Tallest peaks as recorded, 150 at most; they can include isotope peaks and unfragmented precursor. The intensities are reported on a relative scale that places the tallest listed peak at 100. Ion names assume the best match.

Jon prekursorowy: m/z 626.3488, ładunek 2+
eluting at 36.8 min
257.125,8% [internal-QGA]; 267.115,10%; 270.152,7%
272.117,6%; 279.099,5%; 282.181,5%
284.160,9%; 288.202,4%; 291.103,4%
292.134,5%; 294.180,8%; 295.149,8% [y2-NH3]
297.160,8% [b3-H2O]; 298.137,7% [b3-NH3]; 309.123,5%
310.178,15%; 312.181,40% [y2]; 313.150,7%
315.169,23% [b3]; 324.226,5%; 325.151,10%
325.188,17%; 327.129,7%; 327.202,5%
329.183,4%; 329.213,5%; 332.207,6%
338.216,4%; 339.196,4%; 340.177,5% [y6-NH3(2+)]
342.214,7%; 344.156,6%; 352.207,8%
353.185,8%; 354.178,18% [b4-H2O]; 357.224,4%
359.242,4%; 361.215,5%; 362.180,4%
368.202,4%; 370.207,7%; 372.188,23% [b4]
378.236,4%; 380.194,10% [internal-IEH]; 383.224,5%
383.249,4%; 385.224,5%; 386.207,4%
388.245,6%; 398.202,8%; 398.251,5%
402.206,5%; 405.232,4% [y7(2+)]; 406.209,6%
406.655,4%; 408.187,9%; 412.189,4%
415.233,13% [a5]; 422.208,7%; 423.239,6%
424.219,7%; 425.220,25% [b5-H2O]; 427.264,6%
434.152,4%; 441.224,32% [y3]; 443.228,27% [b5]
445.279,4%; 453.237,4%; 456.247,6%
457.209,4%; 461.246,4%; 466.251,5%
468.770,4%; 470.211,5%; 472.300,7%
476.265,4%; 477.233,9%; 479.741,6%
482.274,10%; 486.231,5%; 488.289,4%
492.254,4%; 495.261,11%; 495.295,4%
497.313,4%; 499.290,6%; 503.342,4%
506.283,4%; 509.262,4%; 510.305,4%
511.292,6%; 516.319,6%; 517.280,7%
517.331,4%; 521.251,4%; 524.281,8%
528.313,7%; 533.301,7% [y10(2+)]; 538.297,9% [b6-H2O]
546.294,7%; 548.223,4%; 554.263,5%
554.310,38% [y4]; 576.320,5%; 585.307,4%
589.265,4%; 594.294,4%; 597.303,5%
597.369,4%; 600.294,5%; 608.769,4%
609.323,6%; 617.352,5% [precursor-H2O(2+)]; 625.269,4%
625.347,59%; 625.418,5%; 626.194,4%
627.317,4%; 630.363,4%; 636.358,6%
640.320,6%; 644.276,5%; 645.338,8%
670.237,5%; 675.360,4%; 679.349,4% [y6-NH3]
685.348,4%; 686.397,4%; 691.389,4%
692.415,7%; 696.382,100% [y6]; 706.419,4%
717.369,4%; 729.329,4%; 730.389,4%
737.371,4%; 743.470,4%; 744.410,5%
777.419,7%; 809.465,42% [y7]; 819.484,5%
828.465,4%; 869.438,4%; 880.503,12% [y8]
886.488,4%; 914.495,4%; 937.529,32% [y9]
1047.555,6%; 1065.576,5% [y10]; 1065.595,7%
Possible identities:
  SVQGAIAAIEHR (99%)
Elemental formula: C53H90N18O17
Cleavages seen: 8 of 11
Residues whose order the peaks leave open: S1-V2, H11-R12

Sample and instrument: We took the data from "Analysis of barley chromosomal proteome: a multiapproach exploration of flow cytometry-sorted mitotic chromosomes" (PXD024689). Biological source: Hordeum vulgare. Experimental condition: strain: Morex. Peptides were produced with trypsin as the protease. Mass spectrometer: maXis.